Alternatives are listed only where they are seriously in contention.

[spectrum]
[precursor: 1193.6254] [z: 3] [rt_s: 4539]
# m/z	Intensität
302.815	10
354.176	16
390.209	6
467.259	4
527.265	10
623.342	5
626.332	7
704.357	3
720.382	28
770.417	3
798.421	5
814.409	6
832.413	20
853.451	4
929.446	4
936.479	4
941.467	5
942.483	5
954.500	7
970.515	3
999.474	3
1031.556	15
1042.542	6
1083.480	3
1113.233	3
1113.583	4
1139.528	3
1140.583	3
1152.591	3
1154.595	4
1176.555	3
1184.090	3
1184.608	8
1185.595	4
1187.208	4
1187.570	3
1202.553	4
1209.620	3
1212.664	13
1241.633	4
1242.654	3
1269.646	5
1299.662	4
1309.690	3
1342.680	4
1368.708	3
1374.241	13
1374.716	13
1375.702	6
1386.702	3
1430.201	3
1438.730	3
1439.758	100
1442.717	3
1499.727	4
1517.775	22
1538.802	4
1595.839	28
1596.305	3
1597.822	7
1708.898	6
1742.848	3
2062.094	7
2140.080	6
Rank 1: LEGEFKQPIAVSSMPQQIGVPTSSLTQVVHSAGR - firm, 99%
Modified residues: none | Formula: C156H256N44O50S | Matched intensity: 76% | Bond coverage: 20 of 33 | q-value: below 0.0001 | Protein match: Serine/threonine-protein kinase WNK1 (Wnk1, P83741) | Organism: Mus musculus | Neutral mass: 3577.854 Da | Order not shown by the fragments: L1-K6, P8-I9, P15-Q16, S23-L25, Q27-V28, S31-R34
Annotated peaks: [(1439.758, "y14+"), (1595.839, "y16+"), (720.382, "y14++"), (1517.775, "b14+"), (832.413, "b7+"), (354.176, "int(PQQ)"), (1031.556, "y20++"), (1374.241, "y27++"), (1212.664, "b11+"), (527.265, "y5+"), (626.332, "y6+"), (1597.822, "b15-NH3+"), (2062.094, "y20+"), (954.500, "y9+"), (814.409, "b7-H2O+"), (1708.898, "y17+"), (2140.080, "b20+"), (390.209, "y4+"), (1042.542, "b9+"), (623.342, "int(PQQIGV)"), (798.421, "y16++"), (1342.680, "y13+"), (853.451, "y8+"), (1499.727, "b14-H2O+"), (1113.583, "b10+"), (936.479, "y9-H2O+"), (1299.662, "b12+"), (1241.633, "y12+"), (1538.802, "y15+"), (467.259, "int(PQQI)"), (1368.708, "b13-H2O+"), (1386.702, "b13+"), (1742.848, "b16+"), (704.357, "b6+"), (1184.090, "y23++"), (1140.583, "y22++")]

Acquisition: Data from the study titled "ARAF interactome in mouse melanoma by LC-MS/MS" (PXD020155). The sample analysed here came from Mus musculus. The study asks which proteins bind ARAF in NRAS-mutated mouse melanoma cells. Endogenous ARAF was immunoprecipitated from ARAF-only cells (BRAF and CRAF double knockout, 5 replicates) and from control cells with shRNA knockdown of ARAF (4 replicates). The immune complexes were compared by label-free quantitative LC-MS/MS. Recorded for this sample: strain: NRAS-mutated mouse melanoma cells; material: cultured melanoma cells; medium: HAM F-12 with 10% fetal bovine serum; extract: anti-ARAF immunoprecipitation, on-bead tryptic digest. Digested with trypsin. MS instrument: Q Exactive HF-X | fragmentation: HCD.